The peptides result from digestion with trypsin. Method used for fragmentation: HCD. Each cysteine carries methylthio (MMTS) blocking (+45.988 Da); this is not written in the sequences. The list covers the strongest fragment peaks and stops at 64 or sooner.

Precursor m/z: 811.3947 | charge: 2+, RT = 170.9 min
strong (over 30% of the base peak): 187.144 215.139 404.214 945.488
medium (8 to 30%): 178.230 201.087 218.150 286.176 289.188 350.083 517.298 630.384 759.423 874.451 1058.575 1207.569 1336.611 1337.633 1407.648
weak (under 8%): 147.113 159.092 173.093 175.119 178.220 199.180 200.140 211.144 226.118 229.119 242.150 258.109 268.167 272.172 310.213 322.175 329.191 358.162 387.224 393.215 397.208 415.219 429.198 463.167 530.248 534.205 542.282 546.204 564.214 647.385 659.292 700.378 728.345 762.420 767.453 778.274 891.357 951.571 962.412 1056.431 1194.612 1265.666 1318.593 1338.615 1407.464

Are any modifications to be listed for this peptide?
Yes, the peptide bears deamidation on N12.

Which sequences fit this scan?
TIAECLADELIN[Deamidated]AAK (very high)

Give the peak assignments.
147.113 y1, 173.093 internal-AE-CO, 187.144 a2, 200.140 y2-H2O, 201.087 internal-AE, 215.139 b2, 218.150 y2, 229.119 internal-IN[Deamidated], 258.109 internal-N[Deamidated]AA, 268.167 b3-H2O, 286.176 b3, 289.188 y3, 350.083 internal-AEC, 358.162 internal-DEL, 387.224 a4, 397.208 b4-H2O, 404.214 y4, 415.219 b4, 429.198 internal-LADE, 463.167 internal-IAEC, 517.298 y5, 546.204 b5-H2O, 564.214 b5, 630.384 y6, 659.292 b6-H2O, 759.423 y7, 874.451 y8, 945.488 y9, 1058.575 y10, 1207.569 y11, 1318.593 y12-H2O, 1336.611 y12, 1407.648 y13

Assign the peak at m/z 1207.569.
Identity of m/z 1207.569: y11 - the last 11 residues (CLADELINAAK), charge 1+.